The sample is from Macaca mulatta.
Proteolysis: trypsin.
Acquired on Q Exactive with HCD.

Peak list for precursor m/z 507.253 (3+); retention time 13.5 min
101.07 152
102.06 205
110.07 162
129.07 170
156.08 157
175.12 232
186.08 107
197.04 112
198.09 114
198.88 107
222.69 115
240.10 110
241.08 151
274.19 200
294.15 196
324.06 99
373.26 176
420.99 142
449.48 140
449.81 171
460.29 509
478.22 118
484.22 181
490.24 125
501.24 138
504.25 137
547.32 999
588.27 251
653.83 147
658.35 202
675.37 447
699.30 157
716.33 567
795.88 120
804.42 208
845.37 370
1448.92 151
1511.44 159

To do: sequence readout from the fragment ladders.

The precursor ion (m/z 507.253, charge 3+) has a neutral mass of 1518.737 Da.

Stepping through the y ions from the C-terminus, beginning from water plus a proton (19.018):
y1 175.12: +156.10 = R
y2 274.19: +99.07 = V
y3 373.26: +99.07 = V
y4 460.29: +87.03 = S
y5 547.32: +87.03 = S
y6 675.37: +128.05 = Q
y7 804.42: +129.05 = E
What remains between the final y ion and the whole peptide (MH+)? 715.32 = residues left unassigned

The b-ion series, read from the N-terminus, with a start of 1.007 (one proton):
b 501.24: +500.23 = residues left unassigned
b 588.27: +87.03 = S
b 716.33: +128.06 = Q
b 845.37: +129.04 = E

The steps fix [500.23]SQEQSSVVR, where a mass stands for residues that they leave open.

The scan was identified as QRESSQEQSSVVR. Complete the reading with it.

Gap 500.23 -> QRES (500.234)
Total: 1518.739 Da calculated, 1518.737 Da from the precursor.

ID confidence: 99%
Peak identities: 101.07 [a1]; 102.06 [E immonium]; 175.12 [y1]; 274.19 [y2]; 373.26 [y3]; 460.29 [y4]; 478.22 [b8-H2O^2]; 484.22 [b4-NH3]; 501.24 [b4]; 547.32 [y5]; 588.27 [b5]; 658.35 [y6-NH3]; 675.37 [y6]; 699.30 [b6-NH3]; 716.33 [b6]; 804.42 [y7]; 845.37 [b7]